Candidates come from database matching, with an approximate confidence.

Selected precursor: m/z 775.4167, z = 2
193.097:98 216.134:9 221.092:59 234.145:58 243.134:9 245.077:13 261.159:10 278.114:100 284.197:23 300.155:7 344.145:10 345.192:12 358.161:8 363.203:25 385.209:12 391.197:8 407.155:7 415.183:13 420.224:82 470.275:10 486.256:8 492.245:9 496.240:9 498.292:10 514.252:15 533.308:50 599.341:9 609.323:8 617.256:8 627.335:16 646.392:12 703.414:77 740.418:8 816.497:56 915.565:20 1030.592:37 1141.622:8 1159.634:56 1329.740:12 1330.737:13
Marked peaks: a2 = 193.097, y2-H2O = 216.134, b2 = 221.092, y2 = 234.145, int. IE = 243.134, int. ED = 245.077, b3 = 278.114, int. IGL = 284.197, int. GIE = 300.155, int. EDV = 344.145, int. IED = 358.161, a4 = 363.203, int. DVIG = 385.209, b4 = 391.197, int. GIED = 415.183, y3 = 420.224, int. GLLW = 470.275, y4 = 533.308, b6-H2O = 617.256, y5 = 646.392, y6 = 703.414, y7 = 816.497, y8 = 915.565, y9 = 1030.592, y10-H2O = 1141.622, y10 = 1159.634, y12 = 1329.740, y12 13C = 1330.737
Peptide: GYGIEDVIGLLWSK, 0.99
Mods: none; Calculated mass: 1548.8188 Da; Matched intensity: 88%; Bond coverage: 11 of 13; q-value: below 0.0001; Protein's organism: Chlorobaculum tepidum; Stretches of unproven order: G1-Y2, S13-K14

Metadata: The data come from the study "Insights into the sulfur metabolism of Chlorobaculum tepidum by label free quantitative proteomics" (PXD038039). Sample from Chlorobaculum tepidum TLS. Conditions of this sample: material: whole cell lysate; time: 40 hours post incubation. Proteolytic enzyme: trypsin. For these spectra the fragmentation method was HCD.